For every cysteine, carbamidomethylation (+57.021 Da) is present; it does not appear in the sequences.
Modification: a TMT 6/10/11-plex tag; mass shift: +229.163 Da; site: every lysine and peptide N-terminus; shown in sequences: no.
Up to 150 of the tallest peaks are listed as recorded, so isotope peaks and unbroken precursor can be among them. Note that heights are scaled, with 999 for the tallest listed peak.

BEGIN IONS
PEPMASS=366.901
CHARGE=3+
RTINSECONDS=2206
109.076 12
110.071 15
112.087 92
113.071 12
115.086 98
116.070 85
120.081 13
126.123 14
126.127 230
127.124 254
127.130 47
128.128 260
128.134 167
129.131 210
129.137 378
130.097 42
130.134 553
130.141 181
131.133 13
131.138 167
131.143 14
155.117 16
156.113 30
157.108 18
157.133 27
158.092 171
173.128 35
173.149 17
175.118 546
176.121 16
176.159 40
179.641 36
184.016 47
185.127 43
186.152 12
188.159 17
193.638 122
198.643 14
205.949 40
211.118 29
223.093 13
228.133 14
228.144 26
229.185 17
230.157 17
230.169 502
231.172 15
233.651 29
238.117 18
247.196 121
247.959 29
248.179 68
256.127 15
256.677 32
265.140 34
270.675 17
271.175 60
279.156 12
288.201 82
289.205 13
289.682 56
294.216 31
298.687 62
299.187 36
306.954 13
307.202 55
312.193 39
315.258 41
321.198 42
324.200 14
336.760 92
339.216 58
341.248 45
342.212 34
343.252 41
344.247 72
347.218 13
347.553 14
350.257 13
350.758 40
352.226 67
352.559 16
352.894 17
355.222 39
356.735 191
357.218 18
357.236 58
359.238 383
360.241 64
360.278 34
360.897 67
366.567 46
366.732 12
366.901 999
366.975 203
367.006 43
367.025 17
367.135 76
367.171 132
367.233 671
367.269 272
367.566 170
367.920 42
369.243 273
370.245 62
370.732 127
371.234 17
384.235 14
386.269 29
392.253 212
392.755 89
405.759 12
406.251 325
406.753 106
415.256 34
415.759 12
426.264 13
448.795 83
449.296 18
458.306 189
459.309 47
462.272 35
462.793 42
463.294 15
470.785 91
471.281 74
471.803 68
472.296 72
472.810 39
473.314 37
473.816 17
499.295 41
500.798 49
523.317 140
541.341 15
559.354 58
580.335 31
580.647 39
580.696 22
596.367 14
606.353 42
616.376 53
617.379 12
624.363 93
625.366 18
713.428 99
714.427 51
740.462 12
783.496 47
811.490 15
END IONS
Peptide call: RPGTVALR
Posterior probability: 0.99
Runners-up: -
Mods: only the fixed ones | Intensity explained: 58% | Bonds covered: 7 of 7 | Measured neutral mass: 1097.681 Da
Peak annotations:
112.087: immonium R-NH3
126.123: reporter ion
126.127: reporter ion
127.124: reporter ion
127.130: reporter ion
128.128: reporter ion
128.134: reporter ion
129.131: reporter ion
129.137: reporter ion
130.134: reporter ion
130.141: reporter ion
131.133: reporter ion
131.138: reporter ion
131.143: reporter ion
157.108: y1-H2O+
157.133: int(AL-CO)
158.092: y1-NH3+
175.118: y1+
176.121: y1+ isotope
185.127: int(AL)
193.638: b1++
230.169: intact tag
231.172: intact tag isotope
233.651: b2-NH3++
238.117: int(PGT-H2O)
256.127: int(PGT)
270.675: b3++
271.175: y2-NH3+
288.201: y2+
289.205: y2+ isotope
312.193: b4-H2O++
321.198: b4++
342.212: y3-NH3+
357.218: y7++
359.238: y3+
360.241: y3+ isotope
360.897: precursor-H2O+++
366.901: precursor+++
370.732: b5++
371.234: b5++ isotope
386.269: b1+
406.251: b6++
406.753: b6++ isotope
458.306: y4+
459.309: y4+ isotope
462.793: b7++
463.294: b7++ isotope
523.317: b3-NH3+
541.341: y5-H2O+
559.354: y5+
616.376: y6+
617.379: y6+ isotope
624.363: b4-NH3+
625.366: b4-NH3+ isotope
713.428: y7+
714.427: y7+ isotope
740.462: b5+
783.496: a6+
811.490: b6+

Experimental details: Material from Mus musculus was analysed. Conditions of this sample: material: CD4+ T cell blasts; extract: streptavidin affinity purification; mixed: p110δ-AviTag vs control pull-down, unstimulated vs TCR-stimulated. Peptides were generated by digestion with trypsin. Mass spectrometer: Q Exactive Plus. Fragmentation method: HCD.